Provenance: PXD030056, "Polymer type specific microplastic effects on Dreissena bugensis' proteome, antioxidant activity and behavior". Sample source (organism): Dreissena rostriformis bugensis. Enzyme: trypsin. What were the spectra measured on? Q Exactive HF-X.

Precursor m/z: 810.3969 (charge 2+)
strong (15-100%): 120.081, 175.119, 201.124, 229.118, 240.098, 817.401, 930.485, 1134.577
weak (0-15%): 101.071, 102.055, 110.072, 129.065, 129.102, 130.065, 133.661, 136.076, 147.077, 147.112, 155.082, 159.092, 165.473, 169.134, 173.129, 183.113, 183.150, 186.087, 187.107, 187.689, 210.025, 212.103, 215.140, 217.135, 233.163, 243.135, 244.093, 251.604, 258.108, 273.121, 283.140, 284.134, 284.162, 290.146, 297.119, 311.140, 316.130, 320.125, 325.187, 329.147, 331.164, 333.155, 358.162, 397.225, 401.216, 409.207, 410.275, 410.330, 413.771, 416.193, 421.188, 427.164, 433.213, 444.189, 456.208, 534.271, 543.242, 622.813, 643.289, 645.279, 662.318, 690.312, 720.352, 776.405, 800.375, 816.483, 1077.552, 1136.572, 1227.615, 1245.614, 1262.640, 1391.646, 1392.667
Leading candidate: DIEQGFLPWLMDR (0.99)
Modified residues: none
Theoretical neutral mass: 1618.7814 Da
Intensity explained: 71%
Cleavages seen: 11 of 12
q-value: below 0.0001
Neutral mass: 1618.779 Da
Stretches of unproven order: D1-I2
Peaks accounted for:
Imm-Q: 101.071
Imm-E: 102.055
Imm-F: 120.081
Imm-W: 159.092
y1: 175.119
int. QG: 186.087
a2: 201.124
int. IE-CO: 215.140
b2: 229.118
int. EQ-H2O: 240.098
int. IE: 243.135
int. EQ: 258.108
y2-NH3: 273.121
y2: 290.146
int. QGF: 333.155
b3: 358.162
int. LPW: 397.225
y6++: 409.207
y3: 421.188
y4: 534.271
b5: 543.242
y10-H2O++: 622.813
int. PWLMD: 643.289
a6: 662.318
b6: 690.312
y5: 720.352
y6-NH3: 800.375
y6: 817.401
y7: 930.485
y8: 1077.552
y9: 1134.577
y10-NH3: 1245.614
y10: 1262.640